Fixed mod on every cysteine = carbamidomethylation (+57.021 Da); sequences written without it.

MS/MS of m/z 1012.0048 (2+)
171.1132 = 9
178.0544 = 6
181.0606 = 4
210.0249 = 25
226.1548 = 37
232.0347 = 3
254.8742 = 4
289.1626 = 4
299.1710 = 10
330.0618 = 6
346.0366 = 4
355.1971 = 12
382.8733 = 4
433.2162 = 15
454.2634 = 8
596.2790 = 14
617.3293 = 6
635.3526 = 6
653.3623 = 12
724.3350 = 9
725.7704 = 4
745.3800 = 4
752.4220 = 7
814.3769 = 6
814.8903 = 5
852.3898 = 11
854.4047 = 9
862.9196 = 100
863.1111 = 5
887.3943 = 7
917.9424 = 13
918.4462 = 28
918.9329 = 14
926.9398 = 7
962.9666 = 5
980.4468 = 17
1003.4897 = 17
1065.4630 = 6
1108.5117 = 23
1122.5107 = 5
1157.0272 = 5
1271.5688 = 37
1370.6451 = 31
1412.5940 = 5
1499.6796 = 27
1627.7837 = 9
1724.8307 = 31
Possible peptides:
  VAQPKEVYQQQQYGSGGR, 0.99
Formula: C87H135N27O29
Error: +1.6 ppm
Intensity explained: 80%
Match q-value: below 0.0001
From protein: Heterogeneous nuclear ribonucleoprotein A/B (HNRNPAB, Q99729)
Position in protein: 228-245
Measured neutral mass: 2021.995 Da
Labelled peaks:
| m/z | ion |
|---|---|
| 171.1132 | b2 |
| 226.1548 | int PK |
| 289.1626 | y3 |
| 299.1710 | b3 |
| 355.1971 | int PKE |
| 433.2162 | y5 |
| 454.2634 | int PKEV |
| 596.2790 | y6 |
| 617.3293 | int PKEVY |
| 635.3526 | b6-H2O |
| 653.3623 | b6 |
| 724.3350 | y7 |
| 752.4220 | b7 |
| 852.3898 | y8 |
| 854.4047 | y15-NH3^2 |
| 862.9196 | y15^2 |
| 917.9424 | y16-H2O^2 |
| 918.4462 | y16-NH3^2 |
| 926.9398 | y16^2 |
| 980.4468 | y9 |
| 1003.4897 | precursor-NH3^2 |
| 1108.5117 | y10 |
| 1271.5688 | y11 |
| 1370.6451 | y12 |
| 1499.6796 | y13 |
| 1627.7837 | y14 |
| 1724.8307 | y15 |

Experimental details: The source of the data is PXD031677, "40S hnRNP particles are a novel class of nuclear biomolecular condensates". Species of origin: Homo sapiens. Digestion protease: trypsin.